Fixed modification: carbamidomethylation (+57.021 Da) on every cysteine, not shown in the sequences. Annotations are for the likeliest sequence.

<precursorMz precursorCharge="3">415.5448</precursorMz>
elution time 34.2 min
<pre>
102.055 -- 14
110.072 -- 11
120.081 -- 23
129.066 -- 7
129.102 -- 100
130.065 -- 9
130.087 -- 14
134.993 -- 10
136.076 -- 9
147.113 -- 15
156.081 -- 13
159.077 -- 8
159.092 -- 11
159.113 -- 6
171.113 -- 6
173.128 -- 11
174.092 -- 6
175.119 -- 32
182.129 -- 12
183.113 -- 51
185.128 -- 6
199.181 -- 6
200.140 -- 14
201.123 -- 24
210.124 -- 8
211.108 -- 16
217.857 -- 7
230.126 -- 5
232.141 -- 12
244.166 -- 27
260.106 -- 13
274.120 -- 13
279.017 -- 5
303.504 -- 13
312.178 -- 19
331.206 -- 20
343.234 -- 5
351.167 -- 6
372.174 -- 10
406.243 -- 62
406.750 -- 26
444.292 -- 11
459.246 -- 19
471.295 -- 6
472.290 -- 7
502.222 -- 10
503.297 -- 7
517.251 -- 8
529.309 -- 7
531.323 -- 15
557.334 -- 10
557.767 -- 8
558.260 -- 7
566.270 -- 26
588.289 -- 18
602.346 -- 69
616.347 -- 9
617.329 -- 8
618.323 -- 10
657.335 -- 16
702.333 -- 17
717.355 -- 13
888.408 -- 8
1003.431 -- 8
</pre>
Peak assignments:
175.119: y1 +R
312.178: y2 +H
459.246: y3 +F
230.126: y3++
588.289: y4 +E
702.333: y5 +N
888.408: y6 +W
1003.431: y7 +D
502.222: y7++
566.270: y8++ +K
657.335: b5
102.055: E immonium
110.072: H immonium
120.081: F immonium
159.092: W immonium
Candidate sequences:
1. IKDWNEFHR (prob. 99%)
Elemental formula: C57H81N17O15
Precursor neutral mass: 1243.613 Da
Order taken from the database: none

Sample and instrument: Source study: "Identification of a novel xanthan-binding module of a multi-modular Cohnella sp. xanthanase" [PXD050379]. The sample originates from Cohnella sp. Experimental condition: strain: 56 VKM B-36720; genome: JAZDQE000000000; material: culture supernatant (secretome); extract: in-gel tryptic digest. The peptides result from digestion with trypsin. Acquired on Q Exactive HF with HCD.